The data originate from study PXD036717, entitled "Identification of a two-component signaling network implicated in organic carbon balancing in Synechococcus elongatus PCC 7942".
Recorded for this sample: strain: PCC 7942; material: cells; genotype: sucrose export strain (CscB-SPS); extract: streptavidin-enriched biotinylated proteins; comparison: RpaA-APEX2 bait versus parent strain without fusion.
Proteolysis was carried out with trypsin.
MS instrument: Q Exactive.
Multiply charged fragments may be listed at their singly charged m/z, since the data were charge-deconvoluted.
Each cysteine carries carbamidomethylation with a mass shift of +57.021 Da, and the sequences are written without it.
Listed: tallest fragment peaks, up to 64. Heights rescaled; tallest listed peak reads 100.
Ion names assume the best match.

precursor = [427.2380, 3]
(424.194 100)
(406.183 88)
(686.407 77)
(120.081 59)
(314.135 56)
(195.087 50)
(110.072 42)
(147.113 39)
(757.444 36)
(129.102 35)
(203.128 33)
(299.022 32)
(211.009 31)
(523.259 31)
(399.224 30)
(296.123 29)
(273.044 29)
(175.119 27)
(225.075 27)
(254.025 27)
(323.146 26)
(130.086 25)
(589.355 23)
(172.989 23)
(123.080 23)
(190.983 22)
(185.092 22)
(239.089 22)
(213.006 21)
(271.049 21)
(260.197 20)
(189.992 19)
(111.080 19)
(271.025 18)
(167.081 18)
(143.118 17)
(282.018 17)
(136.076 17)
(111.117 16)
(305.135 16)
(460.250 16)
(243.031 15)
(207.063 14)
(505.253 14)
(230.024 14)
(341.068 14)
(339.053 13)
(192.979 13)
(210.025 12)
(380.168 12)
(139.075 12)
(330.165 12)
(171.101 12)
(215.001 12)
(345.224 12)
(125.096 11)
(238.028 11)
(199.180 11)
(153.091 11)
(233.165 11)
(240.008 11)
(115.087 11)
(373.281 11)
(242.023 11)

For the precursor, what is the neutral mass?
1278.692 Da, obtained as 3 × (m/z − 1.00728).

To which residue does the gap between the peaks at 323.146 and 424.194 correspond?
Gap 101.048: threonine (T), residue mass 101.048.

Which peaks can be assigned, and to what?
147.113 -> y1 +K, 260.197 -> y2 +L, 373.281 -> y3 +I, 589.355 -> y5 +SE, 686.407 -> y6 +P, 757.444 -> y7 +A, 195.087 -> b2 +HG, 323.146 -> b3 +Q, 424.194 -> b4 +T, 523.259 -> b5 +V, 129.102 -> y1-18, 130.086 -> y1-17, 305.135 -> b3-18, 406.183 -> b4-18, 505.253 -> b5-18, 296.123 -> internal-PSE-18, 314.135 -> internal-PSE, 330.165 -> internal-SEI, 110.072 -> immonium H

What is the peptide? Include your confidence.
HGQTVAPSEILK
Estimated probability: 0.99
Lower-ranked matches: none found

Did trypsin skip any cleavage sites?
No.